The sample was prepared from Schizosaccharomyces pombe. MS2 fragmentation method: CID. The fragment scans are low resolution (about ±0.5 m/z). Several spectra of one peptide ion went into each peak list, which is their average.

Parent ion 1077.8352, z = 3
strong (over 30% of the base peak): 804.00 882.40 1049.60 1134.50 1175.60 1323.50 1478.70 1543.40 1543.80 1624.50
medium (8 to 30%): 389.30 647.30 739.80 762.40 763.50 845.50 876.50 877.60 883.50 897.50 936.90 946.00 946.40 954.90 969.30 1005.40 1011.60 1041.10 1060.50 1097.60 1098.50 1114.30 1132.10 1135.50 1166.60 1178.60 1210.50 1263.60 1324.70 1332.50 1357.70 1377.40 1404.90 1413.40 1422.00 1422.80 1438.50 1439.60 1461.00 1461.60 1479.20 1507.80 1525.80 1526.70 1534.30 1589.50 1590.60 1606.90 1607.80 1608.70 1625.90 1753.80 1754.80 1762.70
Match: IGAPTAEEISQLLDSVETNEEENDEELEK
Assignment confidence: 99%
Also possible: none
Chemical formula: C134H215N33O59
Calculated mass: 3230.4838 Da
Backbone bonds with an ion: 19 of 28
Protein: Probable importin subunit beta-4 (kap123, O60100)
Position in protein: 616-644
Order not fixed by the main ion series: I1-I9, L27-E28
Ion assignments: 1543.40 b28^2, 1049.60 b20^2, 1323.50 b13, 804.00 b16-H2O^2, 1478.70 b27^2 or y12, 1624.50 b16, 1175.60 y20^2, 882.40 b9, 1134.50 y9, 1210.50 b12, 1607.80 y13 or b16-NH3, 1534.30 b28-H2O^2, 1753.80 b17, 1377.40 y11, 954.90 y16^2, 1011.60 y17^2, 1005.40 y8, 876.50 y7, 897.50 y15^2, 1422.00 b26^2, 1324.70 b13 iso1, 1525.80 b15, 739.80 y12^2, 1461.60 y12-NH3, 1263.60 y10, 1097.60 b11, 389.30 y3, 1357.70 b25^2, 1178.60 b22^2, 946.00 y16-H2O^2, 762.40 y6, 1754.80 b17 iso1, 1166.60 y20-H2O^2, 1589.50 y13-H2O, 1135.50 y9 iso1, 647.30 y5, 969.30 b10, 1590.60 y13-H2O iso1, 1114.30 b21^2, 1098.50 b11 iso1, 1526.70 b15 iso1, 1132.10 y19^2, 883.50 b9 iso1